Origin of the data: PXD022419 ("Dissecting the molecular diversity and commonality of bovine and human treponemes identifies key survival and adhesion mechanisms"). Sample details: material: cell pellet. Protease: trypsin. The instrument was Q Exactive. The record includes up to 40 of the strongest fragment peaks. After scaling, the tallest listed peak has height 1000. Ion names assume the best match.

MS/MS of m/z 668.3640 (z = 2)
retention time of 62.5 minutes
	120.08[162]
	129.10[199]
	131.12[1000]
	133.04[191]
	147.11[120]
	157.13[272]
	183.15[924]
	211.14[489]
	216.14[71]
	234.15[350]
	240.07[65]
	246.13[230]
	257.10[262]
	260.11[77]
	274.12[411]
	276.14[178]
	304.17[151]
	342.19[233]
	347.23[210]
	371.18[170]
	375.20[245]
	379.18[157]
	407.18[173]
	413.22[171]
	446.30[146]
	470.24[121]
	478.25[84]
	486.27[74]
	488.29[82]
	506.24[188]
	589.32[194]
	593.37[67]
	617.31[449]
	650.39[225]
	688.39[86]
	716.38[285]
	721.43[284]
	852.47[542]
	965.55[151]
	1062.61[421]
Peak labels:
ion	m/z
y1 +K	147.11
y2 +S	234.15
y3 +I	347.23
y4 +V	446.30
y5 +F	593.37
y6 +G	650.39
y7 +A	721.43
y8 +M	852.47
y9 +I	965.55
y10 +P	1062.61
b2 +IC(cam)	274.12
b3 +P	371.18
y1-H2O	129.10
y2-H2O	216.14
a2	246.13
internal MAG	260.11
internal AGF	276.14
internal GFV	304.17
internal PIM	342.19
internal AGFV	375.20
internal MAGF	407.18
internal PIMA	413.22
internal PIMAG	470.24
internal PIMAGF	617.31
imm(F)	120.08
imm(C(cam))	133.04
Leading candidate: IC(cam)PIMAGFVISK
Match probability: 98%
Close rivals: none close
Mods: carbamidomethylation on C2 | Calculated mass: 1334.7091 Da | Error: +3.3 ppm | Share of listed intensity explained: 58% | Bond coverage: 10 of 11 | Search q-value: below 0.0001 | Precursor neutral mass: 1334.713 Da